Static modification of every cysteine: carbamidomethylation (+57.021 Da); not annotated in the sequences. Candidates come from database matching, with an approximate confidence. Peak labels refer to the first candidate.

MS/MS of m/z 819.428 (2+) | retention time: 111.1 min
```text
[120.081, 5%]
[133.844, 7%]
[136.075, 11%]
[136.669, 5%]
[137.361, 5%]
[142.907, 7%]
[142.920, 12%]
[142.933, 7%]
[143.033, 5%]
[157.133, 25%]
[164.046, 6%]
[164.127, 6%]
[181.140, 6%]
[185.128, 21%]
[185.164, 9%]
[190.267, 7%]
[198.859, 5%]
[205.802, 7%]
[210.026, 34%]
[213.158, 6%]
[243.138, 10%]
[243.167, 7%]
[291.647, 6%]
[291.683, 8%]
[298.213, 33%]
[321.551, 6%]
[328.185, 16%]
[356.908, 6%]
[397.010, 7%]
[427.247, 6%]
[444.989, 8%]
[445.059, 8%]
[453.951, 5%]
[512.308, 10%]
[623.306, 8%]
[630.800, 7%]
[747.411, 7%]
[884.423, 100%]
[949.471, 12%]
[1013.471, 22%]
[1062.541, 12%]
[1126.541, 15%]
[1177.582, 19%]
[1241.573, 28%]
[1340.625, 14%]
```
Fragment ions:
181.140  y1+ +R(+6.02)
884.423  y8+
1013.471  y9+ +E
1126.541  y10+ +L
1241.573  y11+ +D
1340.625  y12+ +V
185.128  b2+ +AI
298.213  b3+ +L
512.308  b5+ +VD
949.471  y9-CH4SO+
1177.582  y11-CH4SO+
157.133  a2+
185.164  internal-LV-CO
213.158  internal-LV
328.185  internal-LVD
Best match: AILVDLEPGTM(+15.99)DSVR(+6.02) [leaning, 70%]; else AILVDLEP(+15.99)GTMDSVR(+6.02) [doubtful, 30%]
The site of the modification is ambiguous.
Precursor neutral mass: 1636.841 Da

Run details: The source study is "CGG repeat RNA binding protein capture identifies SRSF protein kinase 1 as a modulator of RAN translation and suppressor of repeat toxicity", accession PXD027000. Sample species: Homo sapiens. Sample conditions: strain: HEK293T; material: cells; extract: FLAG pull-down of PP7-tagged RNA. Enzymatic digestion was performed using trypsin. Data were collected with HCD fragmentation on Orbitrap Fusion.